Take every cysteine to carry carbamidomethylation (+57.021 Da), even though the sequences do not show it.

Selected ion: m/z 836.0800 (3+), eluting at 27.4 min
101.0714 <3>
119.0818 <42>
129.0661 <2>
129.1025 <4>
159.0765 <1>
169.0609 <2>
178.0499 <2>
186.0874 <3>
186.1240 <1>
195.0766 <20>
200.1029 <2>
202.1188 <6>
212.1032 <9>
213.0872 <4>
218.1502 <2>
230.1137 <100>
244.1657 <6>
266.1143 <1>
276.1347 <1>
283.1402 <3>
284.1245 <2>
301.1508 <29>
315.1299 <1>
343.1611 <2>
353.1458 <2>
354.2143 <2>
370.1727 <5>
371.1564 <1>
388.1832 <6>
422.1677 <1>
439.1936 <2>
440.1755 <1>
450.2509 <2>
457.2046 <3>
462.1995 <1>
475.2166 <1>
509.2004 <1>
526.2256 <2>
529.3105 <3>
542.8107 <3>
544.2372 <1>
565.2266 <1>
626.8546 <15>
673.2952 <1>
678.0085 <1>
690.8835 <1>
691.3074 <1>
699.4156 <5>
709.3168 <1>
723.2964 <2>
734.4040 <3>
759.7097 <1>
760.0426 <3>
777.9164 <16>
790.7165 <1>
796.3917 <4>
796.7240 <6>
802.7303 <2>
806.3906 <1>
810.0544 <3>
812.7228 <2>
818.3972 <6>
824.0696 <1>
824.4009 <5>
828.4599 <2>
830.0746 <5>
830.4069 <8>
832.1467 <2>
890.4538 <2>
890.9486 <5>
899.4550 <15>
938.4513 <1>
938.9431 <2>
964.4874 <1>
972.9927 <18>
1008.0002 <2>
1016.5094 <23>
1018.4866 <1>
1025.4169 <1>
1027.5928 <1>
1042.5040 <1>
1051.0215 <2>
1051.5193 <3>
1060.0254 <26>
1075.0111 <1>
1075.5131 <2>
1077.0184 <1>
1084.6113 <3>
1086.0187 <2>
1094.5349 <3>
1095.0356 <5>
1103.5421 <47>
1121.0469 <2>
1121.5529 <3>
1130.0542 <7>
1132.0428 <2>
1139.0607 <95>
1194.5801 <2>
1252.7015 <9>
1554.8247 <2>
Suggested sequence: TQASSSFQDSSQPAGKAEGIREPK
Confidence: 0.99
Chemical formula: C104H168N32O40; Calculated monoisotopic mass: 2505.2096 Da; Precursor error: +3.4 ppm; Explained intensity: 79%; Organism: Homo sapiens; Stretches of unproven order: T1-Q2, Q8-D9, P13-A14, G19-I20, R21-E22, P23-K24
Annotation: {"Imm-Q": 101.0714, "AG internal": 129.0661, "y1-H2O": 129.1025, "AS internal": 159.0765, "GK internal": 186.1240, "QA internal": 200.1029, "a2": 202.1188, "b2-H2O": 212.1032, "b2-NH3": 213.0872, "b2": 230.1137, "y2": 244.1657, "FQ internal": 276.1347, "b3-H2O": 283.1402, "b3-NH3": 284.1245, "b3": 301.1508, "PAGK internal": 354.2143, "b4-H2O": 370.1727, "b4-NH3": 371.1564, "b4": 388.1832, "y8²⁺": 450.2509, "b5-H2O": 457.2046, "b5": 475.2166, "y4": 529.3105, "y10²⁺": 542.8107, "b6-H2O": 544.2372, "y12²⁺": 626.8546, "y13²⁺": 690.8835, "b7-H2O": 691.3074, "y6": 699.4156, "b7": 709.3168, "y14²⁺": 734.4040, "y22³⁺": 759.7097, "y22³⁺ iso1": 760.0426, "y15²⁺": 777.9164, "y7": 828.4599, "prec-H2O³⁺": 830.0746, "prec-NH3³⁺": 830.4069, "y17-H2O²⁺": 890.4538, "y17-NH3²⁺": 890.9486, "y17²⁺": 899.4550, "y18-NH3²⁺": 964.4874, "y18²⁺": 972.9927, "y19-NH3²⁺": 1008.0002, "y19²⁺": 1016.5094, "y9": 1027.5928, "y20-H2O²⁺": 1051.0215, "y20-NH3²⁺": 1051.5193, "y20²⁺": 1060.0254, "y10": 1084.6113, "y21-H2O²⁺": 1094.5349, "y21-NH3²⁺": 1095.0356, "y21²⁺": 1103.5421, "y22-H2O²⁺": 1130.0542, "b22²⁺": 1132.0428, "y22²⁺": 1139.0607, "y23-NH3²⁺": 1194.5801, "y12": 1252.7015, "y15": 1554.8247}

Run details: This sample is of Homo sapiens origin. Sample conditions: strain: K562; material: nuclear fraction; extract: total protein; method: nanoLC-MS/MS Q Exactive Plus, data-dependent. Proteins were proteolysed with trypsin. Fragmentation method: HCD.